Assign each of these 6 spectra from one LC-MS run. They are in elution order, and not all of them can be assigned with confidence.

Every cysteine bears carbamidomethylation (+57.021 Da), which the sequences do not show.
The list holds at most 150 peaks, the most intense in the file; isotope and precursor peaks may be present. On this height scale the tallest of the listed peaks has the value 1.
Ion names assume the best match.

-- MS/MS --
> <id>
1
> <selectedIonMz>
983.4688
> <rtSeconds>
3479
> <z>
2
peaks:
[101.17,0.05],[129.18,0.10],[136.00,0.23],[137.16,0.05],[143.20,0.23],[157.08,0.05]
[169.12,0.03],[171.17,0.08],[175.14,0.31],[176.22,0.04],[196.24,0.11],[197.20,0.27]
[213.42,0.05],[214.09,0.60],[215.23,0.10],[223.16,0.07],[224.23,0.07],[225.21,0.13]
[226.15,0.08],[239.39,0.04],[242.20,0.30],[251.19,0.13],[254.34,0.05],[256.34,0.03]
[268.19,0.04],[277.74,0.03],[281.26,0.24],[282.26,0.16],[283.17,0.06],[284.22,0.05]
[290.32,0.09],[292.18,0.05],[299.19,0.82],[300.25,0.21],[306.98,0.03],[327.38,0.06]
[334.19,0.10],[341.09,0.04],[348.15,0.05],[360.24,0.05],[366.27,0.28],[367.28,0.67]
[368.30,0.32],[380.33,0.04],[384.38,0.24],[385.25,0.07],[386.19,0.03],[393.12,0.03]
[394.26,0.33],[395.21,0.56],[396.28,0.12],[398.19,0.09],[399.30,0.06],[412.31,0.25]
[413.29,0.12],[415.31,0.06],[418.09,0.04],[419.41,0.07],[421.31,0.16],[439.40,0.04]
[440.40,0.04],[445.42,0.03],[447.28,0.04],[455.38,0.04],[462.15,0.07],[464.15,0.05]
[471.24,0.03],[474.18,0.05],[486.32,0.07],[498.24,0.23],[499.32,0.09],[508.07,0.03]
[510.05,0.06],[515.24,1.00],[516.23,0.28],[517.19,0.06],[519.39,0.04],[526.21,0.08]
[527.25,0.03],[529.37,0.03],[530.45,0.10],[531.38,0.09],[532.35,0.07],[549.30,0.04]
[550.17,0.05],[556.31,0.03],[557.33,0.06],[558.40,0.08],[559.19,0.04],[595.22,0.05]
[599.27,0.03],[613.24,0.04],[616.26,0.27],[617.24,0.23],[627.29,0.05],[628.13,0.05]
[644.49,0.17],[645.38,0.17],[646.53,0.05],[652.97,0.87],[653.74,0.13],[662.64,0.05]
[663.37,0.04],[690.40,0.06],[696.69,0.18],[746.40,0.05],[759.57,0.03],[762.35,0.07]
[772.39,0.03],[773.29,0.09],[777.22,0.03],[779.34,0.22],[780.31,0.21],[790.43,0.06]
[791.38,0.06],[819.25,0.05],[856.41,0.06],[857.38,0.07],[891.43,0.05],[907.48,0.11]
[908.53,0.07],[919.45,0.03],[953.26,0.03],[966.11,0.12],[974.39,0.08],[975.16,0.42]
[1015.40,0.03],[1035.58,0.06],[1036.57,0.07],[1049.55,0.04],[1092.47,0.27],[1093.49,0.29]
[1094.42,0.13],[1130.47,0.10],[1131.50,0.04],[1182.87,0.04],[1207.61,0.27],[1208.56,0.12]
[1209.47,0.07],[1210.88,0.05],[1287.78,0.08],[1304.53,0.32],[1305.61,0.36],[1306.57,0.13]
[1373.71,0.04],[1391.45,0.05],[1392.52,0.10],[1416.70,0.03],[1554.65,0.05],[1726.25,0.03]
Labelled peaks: 515.24 = y4, 652.97 = y11^2, 299.19 = b3, 214.09 = a2, 395.21 = b4-17, 394.26 = b4-18, 1304.53 = y11, 175.14 = y1, 242.20 = b2, 516.23 = y4 iso1, 1207.61 = y10, 616.26 = y5, 1092.47 = y9, 412.31 = b4, 281.26 = b3-18, 498.24 = y4-17, 136.00 = Imm-Y, 779.34 = y6, 225.21 = b2-17, 1208.56 = y10 iso1, 396.28 = b4-17 iso1, 907.48 = y7, 290.32 = y2, 499.32 = y4-17 iso1, 974.39 = precursor-18^2, 558.40 = b5-17, 224.23 = b2-18, 908.53 = y7 iso1, 857.38 = b8-17, 762.35 = y6-17, 856.41 = b8-18, 557.33 = b5-18, 1035.58 = y8, 157.08 = y1-18, 1554.65 = y13, 101.17 = a1, 1373.71 = y12-18, 599.27 = y5-17, 919.45 = y16^2
Hits:
1. QIGIYSPN[+0.9840]GQQYTPQDR, probable

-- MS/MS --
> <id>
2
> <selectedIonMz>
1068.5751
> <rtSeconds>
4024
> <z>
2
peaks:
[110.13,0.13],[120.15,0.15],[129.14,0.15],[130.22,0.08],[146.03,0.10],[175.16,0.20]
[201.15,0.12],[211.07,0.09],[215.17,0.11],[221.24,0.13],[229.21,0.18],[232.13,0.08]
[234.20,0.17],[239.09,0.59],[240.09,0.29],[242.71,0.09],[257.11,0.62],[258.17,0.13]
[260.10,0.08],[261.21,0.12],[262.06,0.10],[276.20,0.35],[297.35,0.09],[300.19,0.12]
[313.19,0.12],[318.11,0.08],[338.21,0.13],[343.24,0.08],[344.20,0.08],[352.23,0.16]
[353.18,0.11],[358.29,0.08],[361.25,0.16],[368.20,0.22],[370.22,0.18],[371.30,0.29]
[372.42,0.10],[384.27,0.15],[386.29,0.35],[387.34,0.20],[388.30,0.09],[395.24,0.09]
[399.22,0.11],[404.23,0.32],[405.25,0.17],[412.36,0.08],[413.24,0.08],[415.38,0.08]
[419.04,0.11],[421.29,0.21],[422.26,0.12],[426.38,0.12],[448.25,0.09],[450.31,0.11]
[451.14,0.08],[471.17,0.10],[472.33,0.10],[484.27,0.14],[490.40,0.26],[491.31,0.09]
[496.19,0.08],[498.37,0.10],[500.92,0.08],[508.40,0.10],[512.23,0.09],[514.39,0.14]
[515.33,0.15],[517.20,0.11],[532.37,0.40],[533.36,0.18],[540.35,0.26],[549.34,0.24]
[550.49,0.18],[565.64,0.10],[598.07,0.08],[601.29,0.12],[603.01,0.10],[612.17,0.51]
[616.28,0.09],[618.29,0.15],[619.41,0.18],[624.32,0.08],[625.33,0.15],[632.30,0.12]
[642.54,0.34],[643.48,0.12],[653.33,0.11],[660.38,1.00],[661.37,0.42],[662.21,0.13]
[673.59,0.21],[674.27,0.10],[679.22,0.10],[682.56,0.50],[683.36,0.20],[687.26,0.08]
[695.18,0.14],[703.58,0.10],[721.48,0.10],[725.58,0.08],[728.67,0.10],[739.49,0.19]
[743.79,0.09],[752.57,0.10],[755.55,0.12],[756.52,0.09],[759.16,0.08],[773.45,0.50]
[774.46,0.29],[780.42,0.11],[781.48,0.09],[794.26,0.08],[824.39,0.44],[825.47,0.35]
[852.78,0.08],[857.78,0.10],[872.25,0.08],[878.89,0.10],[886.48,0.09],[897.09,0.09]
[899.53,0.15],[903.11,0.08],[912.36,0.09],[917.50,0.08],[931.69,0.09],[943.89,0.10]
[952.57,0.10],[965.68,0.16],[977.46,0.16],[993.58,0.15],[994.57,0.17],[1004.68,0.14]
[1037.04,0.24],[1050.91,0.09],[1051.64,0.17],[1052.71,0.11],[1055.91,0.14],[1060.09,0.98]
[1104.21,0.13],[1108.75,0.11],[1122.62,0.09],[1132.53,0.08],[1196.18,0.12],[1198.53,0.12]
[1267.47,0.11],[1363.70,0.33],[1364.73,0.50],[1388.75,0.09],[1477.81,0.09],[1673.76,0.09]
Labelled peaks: 660.38 = b5, 257.11 = b2, 239.09 = b2-18, 612.17 = y5, 773.45 = b6, 682.56 = y13^2, 824.39 = y7, 661.37 = b5 iso1, 532.37 = b4, 386.29 = b3-18, 1363.70 = y13, 404.23 = b3, 774.46 = b6 iso1, 371.30 = y3, 229.21 = a2, 533.36 = b4 iso1, 1051.64 = y9, 234.20 = y2, 899.53 = a8, 120.15 = Imm-F, 515.33 = b4-17, 129.14 = y1-18, 484.27 = y4, 110.13 = Imm-H, 632.30 = a5, 1108.75 = y10, 1052.71 = y9 iso1, 952.57 = y8, 372.42 = y3 iso1
Hits:
1. [+42.0106]-LTFQQLPGTGVKPDQLHSK, probable

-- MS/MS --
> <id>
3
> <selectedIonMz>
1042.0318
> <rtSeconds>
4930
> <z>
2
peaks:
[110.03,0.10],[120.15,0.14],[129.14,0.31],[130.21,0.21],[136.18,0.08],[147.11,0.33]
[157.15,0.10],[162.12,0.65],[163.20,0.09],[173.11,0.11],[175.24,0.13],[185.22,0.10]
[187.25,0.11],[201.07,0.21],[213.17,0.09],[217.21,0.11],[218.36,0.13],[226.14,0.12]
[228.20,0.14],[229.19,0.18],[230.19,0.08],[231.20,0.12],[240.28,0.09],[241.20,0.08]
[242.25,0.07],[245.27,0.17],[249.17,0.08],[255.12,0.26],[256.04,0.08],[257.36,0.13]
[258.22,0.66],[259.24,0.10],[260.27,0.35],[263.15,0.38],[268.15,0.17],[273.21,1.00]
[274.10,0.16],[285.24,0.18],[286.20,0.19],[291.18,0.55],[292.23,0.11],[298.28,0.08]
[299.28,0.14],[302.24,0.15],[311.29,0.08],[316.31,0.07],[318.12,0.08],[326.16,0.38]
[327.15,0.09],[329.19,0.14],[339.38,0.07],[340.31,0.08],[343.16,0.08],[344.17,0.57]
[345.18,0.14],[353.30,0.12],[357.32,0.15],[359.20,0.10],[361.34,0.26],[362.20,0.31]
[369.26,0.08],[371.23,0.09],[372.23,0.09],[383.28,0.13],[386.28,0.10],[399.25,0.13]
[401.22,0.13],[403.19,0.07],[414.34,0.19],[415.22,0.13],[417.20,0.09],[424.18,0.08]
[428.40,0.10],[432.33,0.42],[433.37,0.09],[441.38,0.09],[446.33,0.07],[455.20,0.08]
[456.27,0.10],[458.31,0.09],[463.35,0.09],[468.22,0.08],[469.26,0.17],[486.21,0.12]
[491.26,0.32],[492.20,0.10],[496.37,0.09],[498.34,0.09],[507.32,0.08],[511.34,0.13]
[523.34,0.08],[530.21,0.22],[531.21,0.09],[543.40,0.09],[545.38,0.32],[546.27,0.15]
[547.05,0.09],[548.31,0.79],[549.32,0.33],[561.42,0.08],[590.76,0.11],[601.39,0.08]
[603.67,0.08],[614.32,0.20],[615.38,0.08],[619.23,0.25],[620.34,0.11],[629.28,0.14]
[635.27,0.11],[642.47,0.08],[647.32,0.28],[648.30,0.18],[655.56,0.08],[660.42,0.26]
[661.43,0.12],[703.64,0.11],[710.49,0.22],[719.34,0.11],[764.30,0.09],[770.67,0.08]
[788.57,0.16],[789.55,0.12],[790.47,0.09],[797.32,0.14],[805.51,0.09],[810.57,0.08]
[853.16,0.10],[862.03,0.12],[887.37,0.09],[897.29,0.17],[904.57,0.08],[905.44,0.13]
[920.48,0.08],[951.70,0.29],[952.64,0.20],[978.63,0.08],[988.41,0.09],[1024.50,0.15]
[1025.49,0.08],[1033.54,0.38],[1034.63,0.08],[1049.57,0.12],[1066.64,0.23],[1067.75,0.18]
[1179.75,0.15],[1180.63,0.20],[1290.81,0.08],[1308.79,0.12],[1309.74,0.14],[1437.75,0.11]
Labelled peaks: 273.21 = b2-18, 548.31 = b5, 162.12 = a1, 344.17 = b3-18, 291.18 = b2, 432.33 = y4, 263.15 = a2, 260.27 = y2, 549.32 = b5 iso1, 147.11 = y1, 545.38 = y5, 491.26 = b4, 362.20 = b3, 129.14 = y1-18, 951.70 = y8, 647.32 = b6, 660.42 = y6, 361.34 = y3, 1066.64 = y9, 530.21 = b5-18, 952.64 = y8 iso1, 414.34 = y4-18, 1067.75 = y9 iso1, 788.57 = y7, 1179.75 = y10, 546.27 = y5 iso1, 629.28 = b6-18, 120.15 = Imm-F, 1049.57 = y9-17, 1308.79 = y11, 661.43 = y6 iso1, 492.20 = b4 iso1, 433.37 = y4 iso1, 531.21 = b5-18 iso1, 887.37 = b8-17, 463.35 = a4, 904.57 = b8, 642.47 = y6-18, 136.18 = Imm-Y, 1290.81 = y11-18
Hits:
1. [+42.0106]-FTAEGVQEIDYKDIATLK, probable

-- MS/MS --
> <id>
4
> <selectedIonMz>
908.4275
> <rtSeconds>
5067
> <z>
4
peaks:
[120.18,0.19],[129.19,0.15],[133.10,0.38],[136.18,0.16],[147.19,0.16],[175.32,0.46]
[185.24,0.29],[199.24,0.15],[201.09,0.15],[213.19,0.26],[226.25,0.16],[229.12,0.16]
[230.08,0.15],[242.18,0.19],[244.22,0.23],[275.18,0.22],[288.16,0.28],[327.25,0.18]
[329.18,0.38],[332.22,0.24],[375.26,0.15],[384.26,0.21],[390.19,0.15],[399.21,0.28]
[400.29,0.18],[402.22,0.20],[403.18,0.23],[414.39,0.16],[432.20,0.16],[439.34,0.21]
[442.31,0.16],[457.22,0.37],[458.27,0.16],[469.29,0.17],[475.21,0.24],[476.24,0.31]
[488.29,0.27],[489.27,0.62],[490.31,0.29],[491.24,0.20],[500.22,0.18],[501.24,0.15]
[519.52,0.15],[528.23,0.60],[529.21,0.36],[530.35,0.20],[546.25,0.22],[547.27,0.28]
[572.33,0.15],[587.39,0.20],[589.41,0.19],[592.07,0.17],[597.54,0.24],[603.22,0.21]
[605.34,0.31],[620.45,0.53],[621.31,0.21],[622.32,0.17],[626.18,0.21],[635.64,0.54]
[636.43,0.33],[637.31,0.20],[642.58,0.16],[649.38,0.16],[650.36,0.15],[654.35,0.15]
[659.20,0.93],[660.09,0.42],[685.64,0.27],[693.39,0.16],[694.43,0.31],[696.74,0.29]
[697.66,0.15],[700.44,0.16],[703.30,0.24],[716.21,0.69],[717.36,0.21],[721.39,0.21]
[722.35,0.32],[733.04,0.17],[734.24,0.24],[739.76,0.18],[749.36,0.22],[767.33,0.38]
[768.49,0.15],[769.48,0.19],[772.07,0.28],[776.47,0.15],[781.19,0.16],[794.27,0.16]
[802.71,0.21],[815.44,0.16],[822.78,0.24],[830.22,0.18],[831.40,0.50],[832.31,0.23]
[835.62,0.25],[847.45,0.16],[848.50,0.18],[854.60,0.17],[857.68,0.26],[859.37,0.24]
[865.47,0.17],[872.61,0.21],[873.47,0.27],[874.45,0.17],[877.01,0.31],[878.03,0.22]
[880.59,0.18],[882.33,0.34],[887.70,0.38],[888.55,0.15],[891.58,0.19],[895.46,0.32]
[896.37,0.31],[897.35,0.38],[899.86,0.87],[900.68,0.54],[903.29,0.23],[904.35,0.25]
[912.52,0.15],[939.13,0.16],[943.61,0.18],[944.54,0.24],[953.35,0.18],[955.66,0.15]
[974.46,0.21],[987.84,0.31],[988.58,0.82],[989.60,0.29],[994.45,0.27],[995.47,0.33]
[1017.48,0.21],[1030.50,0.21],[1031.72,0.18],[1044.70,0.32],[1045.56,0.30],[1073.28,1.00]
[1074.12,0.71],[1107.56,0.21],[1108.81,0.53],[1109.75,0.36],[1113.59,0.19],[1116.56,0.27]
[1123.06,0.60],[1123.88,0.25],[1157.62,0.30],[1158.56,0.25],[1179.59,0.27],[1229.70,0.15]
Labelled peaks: 1073.28 = b18^2, 659.20 = b16^3, 489.27 = y4, 1123.06 = b19^2, 635.64 = b15^3, 620.45 = y5, 175.32 = y1, 767.33 = y6, 995.47 = y25^3, 895.46 = y7, 1044.70 = b17^2, 288.16 = y2, 384.26 = y3-18 or y6^2, 621.31 = y5 iso1, 402.22 = y3, 120.18 = Imm-F, 500.22 = b4, 733.04 = b11^2, 768.49 = y6 iso1, 776.47 = b6
Hits:
1. VRDEFETFFHRPQTLALGVCNGCQM[+15.9949]MSNLR at M+1, favoured
2. VRDEFETFFHRPQTLALGVCNGCQMM[+15.9949]SNLR at M+1, outside chance

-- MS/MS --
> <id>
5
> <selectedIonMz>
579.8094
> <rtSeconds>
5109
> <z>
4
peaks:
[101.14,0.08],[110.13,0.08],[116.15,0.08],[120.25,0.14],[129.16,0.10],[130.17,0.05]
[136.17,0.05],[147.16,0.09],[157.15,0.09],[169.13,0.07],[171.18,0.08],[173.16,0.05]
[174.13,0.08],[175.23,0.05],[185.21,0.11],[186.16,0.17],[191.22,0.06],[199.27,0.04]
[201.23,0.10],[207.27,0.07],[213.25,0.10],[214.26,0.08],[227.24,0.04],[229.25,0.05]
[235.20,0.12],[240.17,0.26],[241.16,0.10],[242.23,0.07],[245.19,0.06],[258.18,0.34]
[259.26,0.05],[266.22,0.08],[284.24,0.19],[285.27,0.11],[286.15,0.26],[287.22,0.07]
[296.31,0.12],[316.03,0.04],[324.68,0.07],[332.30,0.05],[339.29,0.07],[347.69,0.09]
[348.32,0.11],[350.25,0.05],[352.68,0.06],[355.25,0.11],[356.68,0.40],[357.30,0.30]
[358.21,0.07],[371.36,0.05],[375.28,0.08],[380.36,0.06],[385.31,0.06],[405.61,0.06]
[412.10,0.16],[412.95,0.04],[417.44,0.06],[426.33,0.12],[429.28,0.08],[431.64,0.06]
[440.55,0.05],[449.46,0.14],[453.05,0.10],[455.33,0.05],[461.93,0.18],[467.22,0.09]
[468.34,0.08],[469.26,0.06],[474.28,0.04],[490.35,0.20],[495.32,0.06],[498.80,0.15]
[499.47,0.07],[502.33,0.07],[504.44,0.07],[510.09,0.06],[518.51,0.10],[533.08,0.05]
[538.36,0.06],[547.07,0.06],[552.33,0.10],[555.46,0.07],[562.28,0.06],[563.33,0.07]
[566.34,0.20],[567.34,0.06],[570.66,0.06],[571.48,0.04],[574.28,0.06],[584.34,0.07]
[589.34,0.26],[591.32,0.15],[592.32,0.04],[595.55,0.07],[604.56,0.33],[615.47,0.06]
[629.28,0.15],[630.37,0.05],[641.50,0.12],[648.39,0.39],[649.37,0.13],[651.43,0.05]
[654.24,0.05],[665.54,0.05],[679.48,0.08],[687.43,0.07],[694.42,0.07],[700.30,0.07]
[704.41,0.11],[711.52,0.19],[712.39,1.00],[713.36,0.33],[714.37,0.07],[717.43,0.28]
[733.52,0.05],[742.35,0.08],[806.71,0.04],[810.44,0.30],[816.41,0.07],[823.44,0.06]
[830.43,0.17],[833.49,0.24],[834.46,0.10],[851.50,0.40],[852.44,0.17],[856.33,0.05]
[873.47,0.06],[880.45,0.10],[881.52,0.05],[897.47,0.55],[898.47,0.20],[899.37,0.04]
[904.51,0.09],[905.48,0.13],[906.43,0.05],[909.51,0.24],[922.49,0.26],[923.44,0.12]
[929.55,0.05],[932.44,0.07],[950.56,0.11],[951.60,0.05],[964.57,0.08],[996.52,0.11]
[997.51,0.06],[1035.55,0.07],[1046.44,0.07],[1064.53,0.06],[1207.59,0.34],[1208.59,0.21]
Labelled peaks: 712.39 = y6, 897.47 = y8, 356.68 = y6^2, 851.50 = b7 or b16^2, 258.18 = b2, 1207.59 = b11, 604.56 = b11^2, 713.36 = y6 iso1, 357.30 = b3, 922.49 = b8, 240.17 = b2-18, 833.49 = b7-18, 1208.59 = b11 iso1, 898.47 = y8 iso1, 284.24 = y2, 461.93 = b8^2, 498.80 = y9^2, 591.32 = b5, 449.46 = y8^2, 120.25 = Imm-F, 905.48 = b8-17, 426.33 = b7^2 or a4, 296.31 = b5^2, 641.50 = y12^2, 923.44 = b8 iso1, 996.52 = y9, 355.25 = y3, 704.41 = b6, 518.51 = b9^2, 129.16 = y1-18, 880.45 = y8-17, 904.51 = b8-18, 147.16 = y1, 110.13 = Imm-H, 116.15 = a1, 358.21 = b3 iso1, 1035.55 = b9, 615.47 = y5, 997.51 = y9 iso1, 906.43 = b8-17 iso1, 881.52 = y8-17 iso1, 592.32 = b5 iso1
Hits:
1. [+42.0106]-TNVPHIFAIGDIVGQPM[+15.9949]LAHK, favoured

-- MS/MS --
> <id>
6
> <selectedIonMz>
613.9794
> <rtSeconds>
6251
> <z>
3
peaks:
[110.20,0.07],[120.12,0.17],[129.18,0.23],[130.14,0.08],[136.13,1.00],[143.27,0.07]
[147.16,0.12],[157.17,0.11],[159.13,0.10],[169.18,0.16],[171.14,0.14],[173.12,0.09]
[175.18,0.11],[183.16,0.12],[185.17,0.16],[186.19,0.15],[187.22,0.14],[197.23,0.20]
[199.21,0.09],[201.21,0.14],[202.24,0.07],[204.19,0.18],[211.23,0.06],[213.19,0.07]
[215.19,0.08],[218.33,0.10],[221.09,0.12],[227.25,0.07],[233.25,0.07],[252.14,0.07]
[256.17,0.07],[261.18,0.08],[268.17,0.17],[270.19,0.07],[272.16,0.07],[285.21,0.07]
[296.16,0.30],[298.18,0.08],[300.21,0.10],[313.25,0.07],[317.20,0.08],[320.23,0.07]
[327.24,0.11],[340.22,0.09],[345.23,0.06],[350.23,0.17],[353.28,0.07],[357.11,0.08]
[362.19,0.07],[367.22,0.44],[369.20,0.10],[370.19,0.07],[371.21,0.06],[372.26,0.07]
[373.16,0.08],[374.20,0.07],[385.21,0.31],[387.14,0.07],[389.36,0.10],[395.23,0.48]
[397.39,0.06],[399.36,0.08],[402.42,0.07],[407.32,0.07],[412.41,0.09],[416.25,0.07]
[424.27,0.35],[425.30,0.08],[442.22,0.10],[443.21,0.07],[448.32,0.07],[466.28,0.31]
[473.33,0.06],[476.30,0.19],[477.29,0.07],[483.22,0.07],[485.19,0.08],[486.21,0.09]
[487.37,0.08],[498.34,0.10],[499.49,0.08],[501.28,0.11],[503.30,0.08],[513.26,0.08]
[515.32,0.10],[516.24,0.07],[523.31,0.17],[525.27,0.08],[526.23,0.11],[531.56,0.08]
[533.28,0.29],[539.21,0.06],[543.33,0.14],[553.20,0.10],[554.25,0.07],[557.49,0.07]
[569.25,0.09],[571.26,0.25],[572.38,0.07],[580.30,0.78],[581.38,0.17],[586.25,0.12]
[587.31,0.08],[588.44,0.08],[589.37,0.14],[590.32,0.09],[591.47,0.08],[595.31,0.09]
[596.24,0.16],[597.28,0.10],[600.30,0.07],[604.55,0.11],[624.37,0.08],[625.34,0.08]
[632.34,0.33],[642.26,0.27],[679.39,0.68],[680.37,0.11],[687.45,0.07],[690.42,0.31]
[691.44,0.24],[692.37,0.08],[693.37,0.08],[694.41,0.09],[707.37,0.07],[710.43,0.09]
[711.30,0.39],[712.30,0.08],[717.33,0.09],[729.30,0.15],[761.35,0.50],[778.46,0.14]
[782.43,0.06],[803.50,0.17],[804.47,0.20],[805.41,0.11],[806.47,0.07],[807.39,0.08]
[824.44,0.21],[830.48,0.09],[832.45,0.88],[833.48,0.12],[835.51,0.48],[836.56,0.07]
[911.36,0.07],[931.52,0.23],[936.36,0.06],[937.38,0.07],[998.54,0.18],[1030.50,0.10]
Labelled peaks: 136.13 = Imm-Y, 580.30 = y6, 679.39 = y7, 835.51 = y9, 367.22 = y3, 711.30 = b6-18, 424.27 = y4, 385.21 = b3, 642.26 = b5, 571.26 = b4, 824.44 = b7-18, 998.54 = y10, 204.19 = y2, 523.31 = y5, 350.23 = y3-17, 729.30 = b6, 778.46 = y8, 147.16 = y1, 680.37 = y7 iso1, 159.13 = Imm-W, 503.30 = b8^2, 425.30 = y4 iso1, 836.56 = y9 iso1, 252.14 = b2-18, 270.19 = b2
Hits:
1. [+42.0106]-LNDWASIYGVVGVGYGK, uncertain
2. [+42.0106]-INDWASIYGVVGVGYGK, outside chance

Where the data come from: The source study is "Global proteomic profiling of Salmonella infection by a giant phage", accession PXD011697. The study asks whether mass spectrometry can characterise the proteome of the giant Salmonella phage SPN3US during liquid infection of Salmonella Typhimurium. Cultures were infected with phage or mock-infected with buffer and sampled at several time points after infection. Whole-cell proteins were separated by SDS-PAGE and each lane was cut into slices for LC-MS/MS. Sample conditions: organism: Salmonella enterica serovar Typhimurium; material: cells; medium: M9CA medium with glucose. The digestion used trypsin. Tandem mass spectra were obtained on Orbitrap Fusion Lumos. Low-resolution MS/MS; allow 0.5 m/z on fragment masses.